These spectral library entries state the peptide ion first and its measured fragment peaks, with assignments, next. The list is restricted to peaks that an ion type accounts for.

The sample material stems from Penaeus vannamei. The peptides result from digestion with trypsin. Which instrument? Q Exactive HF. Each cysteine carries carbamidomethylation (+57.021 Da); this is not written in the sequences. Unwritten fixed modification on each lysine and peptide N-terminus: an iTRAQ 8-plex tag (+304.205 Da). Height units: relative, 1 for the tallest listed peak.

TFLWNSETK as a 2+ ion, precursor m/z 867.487
{666.411, 1.00} [b3]; {553.324, 0.87} [b2]; {406.258, 0.58} [b1]; {451.315, 0.50} [y1];
{552.365, 0.49} [y2]; {882.482, 0.41} [y5]; {1068.563, 0.40} [y6]; {638.417, 0.33} [a3];
{305.209, 0.31} [cleaved tag]; {858.977, 0.31} [precursor-NH3++]; {852.492, 0.30} [b4]; {535.318, 0.28} [b2-H2O];
{525.332, 0.28} [a2]; {768.440, 0.27} [y4]; {966.530, 0.27} [b5]; {1182.620, 0.23} [b7];
{858.480, 0.22} [precursor-H2O++]; {1181.640, 0.18} [y7]; {1328.707, 0.18} [y8]; {159.091, 0.17} [Imm-W];
{824.496, 0.16} [a4]; {681.411, 0.13} [y3]; {648.398, 0.11} [b3-H2O]; {1053.561, 0.11} [b6];
{865.461, 0.09} [y5-NH3]; {1035.548, 0.08} [b6-H2O]; {1284.659, 0.08} [b8 isotope]; {1283.666, 0.08} [b8];
{1164.614, 0.07} [b7-H2O]
Confidence in the match: high

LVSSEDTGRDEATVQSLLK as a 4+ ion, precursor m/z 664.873
{451.315, 1.00} [y1]; {564.400, 0.49} [y2]; {833.418, 0.37} [b13++]; {418.294, 0.33} [b1];
{824.413, 0.28} [b13-H2O++]; {882.952, 0.18} [b14++]; {981.487, 0.16} [b16-H2O++]; {782.892, 0.15} [b12++];
{747.371, 0.13} [b11++]; {764.521, 0.13} [y4]; {517.363, 0.12} [b2]; {101.071, 0.11} [Imm-Q]
Confidence in the match: high

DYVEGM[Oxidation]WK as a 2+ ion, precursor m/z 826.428
{420.237, 1.00} [b1]; {794.433, 0.87} [precursor-CH4SO++]; {136.076, 0.48} [Imm-Y]; {451.316, 0.47} [y1];
{583.300, 0.37} [b2]; {682.368, 0.30} [b3]; {811.411, 0.25} [b4]; {951.467, 0.21} [b6-CH4SO];
{868.426, 0.17} [b5]; {159.092, 0.16} [Imm-W]; {555.304, 0.15} [a2]; {1168.620, 0.11} [y7-CH4SO]
Confidence in the match: high

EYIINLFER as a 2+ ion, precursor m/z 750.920
{175.119, 1.00} [y1]; {434.254, 0.91} [b1]; {1067.585, 0.47} [y8]; {710.401, 0.44} [b3];
{597.316, 0.35} [b2]; {136.076, 0.28} [Imm-Y]; {904.531, 0.21} [y7]; {937.531, 0.17} [b5];
{678.352, 0.13} [y5]; {569.319, 0.13} [a2]; {823.482, 0.13} [b4]; {112.087, 0.12} [Imm-R-NH3];
{287.135, 0.11} [y2-NH3]; {341.217, 0.11} [int. IIN]; {406.256, 0.10} [a1]
Confidence in the match: high

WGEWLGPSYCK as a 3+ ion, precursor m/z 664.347
{159.092, 1.00} [Imm-W]; {451.314, 0.96} [y1]; {677.352, 0.94} [b3]; {863.432, 0.69} [b4];
{611.344, 0.68} [y2]; {136.076, 0.54} [Imm-Y]; {479.750, 0.37} [y5++]; {305.208, 0.33} [cleaved tag];
{774.407, 0.33} [y3]; {1033.540, 0.29} [b6]; {491.286, 0.28} [b1]; {157.097, 0.27} [int. PS-CO];
{861.441, 0.25} [y4]; {976.515, 0.23} [b5]; {1015.515, 0.22} [y6]; {958.497, 0.20} [y5];
{102.055, 0.20} [Imm-E]; {835.440, 0.20} [a4]; {242.114, 0.18} [int. GPS]; {185.092, 0.17} [int. PS];
{127.087, 0.17} [int. GP-CO]; {155.081, 0.17} [int. GP]; {224.103, 0.16} [int. GPS-H2O]; {306.175, 0.11} [y2++];
{133.043, 0.09} [Imm-C(cam)]; {649.358, 0.09} [a3]; {187.072, 0.09} [int. GE]; {508.256, 0.09} [y6++]
Confidence in the match: high

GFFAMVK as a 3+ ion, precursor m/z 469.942
{451.312, 1.00} [y1]; {727.402, 0.57} [b4]; {656.364, 0.57} [b3]; {509.296, 0.56} [b2];
{550.381, 0.40} [y2]; {104.053, 0.34} [Imm-M]; {362.226, 0.20} [b1]; {305.207, 0.19} [cleaved tag];
{481.302, 0.18} [a2]; {628.371, 0.14} [a3]; {858.439, 0.12} [b5]; {681.425, 0.11} [y3];
{699.408, 0.09} [a4]; {275.693, 0.05} [y2++]
Confidence in the match: fairly high